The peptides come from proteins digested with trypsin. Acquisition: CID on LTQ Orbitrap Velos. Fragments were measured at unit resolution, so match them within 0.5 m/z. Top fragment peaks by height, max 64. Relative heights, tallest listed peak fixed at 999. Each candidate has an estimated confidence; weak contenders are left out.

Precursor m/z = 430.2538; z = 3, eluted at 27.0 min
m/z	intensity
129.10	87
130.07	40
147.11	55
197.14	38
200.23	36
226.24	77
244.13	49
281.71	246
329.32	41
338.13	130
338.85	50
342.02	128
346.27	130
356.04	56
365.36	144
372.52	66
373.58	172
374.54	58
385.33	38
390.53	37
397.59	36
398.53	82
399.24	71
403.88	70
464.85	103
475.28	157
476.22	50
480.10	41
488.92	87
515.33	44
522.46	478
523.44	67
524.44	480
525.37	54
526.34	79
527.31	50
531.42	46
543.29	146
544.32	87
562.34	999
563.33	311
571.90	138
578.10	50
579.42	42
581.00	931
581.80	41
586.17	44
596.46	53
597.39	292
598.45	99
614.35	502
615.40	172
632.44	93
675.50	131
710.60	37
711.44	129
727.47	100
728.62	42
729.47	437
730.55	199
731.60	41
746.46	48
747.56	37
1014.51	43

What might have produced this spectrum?
KLATEAISEAKK [high]

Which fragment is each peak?
147.11: y1; 346.27: y3; 475.28: y4; 562.34: y5; 281.71: y5^2; 675.50: y6; 338.13: y6^2; 746.46: y7; 373.58: y7^2; 488.92: y9^2; 524.44: y10^2; 581.00: y11^2; 543.29: b5; 614.35: b6; 727.47: b7; 1014.51: b10; 129.10: y1-H2O; 729.47: y7-NH3; 526.34: b5-NH3; 571.90: b11^2 or y11-H2O^2; 476.22: y4 13C; 563.33: y5 13C; 615.40: b6 13C; 728.62: b7 13C; 730.55: y7-NH3 13C

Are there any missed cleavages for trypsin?
Yes: after K1 and K11 (2 in all).

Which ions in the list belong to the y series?
y1, y3, y4, y5, y6, y7, y9, y10 and y11.

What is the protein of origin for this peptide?
ABC transporter substrate-binding protein PnrA-like domain-containing protein (mhp623, Q5ZZT4, Mesomycoplasma hyopneumoniae), residues 395 to 406.